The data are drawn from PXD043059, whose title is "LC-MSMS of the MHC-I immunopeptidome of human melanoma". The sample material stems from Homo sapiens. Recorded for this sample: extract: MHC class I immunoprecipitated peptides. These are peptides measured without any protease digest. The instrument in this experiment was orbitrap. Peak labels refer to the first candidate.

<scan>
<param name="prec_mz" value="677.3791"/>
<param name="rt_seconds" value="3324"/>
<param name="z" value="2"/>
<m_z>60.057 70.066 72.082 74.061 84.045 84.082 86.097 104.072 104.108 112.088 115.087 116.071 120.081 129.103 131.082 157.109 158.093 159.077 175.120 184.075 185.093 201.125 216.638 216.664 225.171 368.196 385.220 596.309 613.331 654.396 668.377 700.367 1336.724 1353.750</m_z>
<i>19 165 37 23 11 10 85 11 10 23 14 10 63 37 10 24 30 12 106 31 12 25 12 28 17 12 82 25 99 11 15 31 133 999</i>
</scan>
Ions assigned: immonium P = 70.066, immonium T = 74.061, immonium L/I = 86.097, immonium R-NH3 = 112.088, y_1-H2O = 157.109, y_1-NH3 = 158.093, y_1 = 175.120, b_3-NH3 = 368.196, b_3 = 385.220, b_5-NH3 = 596.309, b_5 = 613.331, y_6 = 654.396, precursor-H2O^2 = 668.377, b_6 = 700.367, precursor = 1353.750
Matches:
- RLDIDSPPITAR (strong)
Mods: none; Molecular formula: C58H100N18O19; Precursor error: +1.8 ppm; Matched intensity: 78%; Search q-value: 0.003; Source protein: Pyruvate kinase PKM (PKM, P14618); Species: Homo sapiens; Neutral mass: 1352.744 Da; Residues whose order the peaks leave open: R1-D3, I4-D5, P7-A11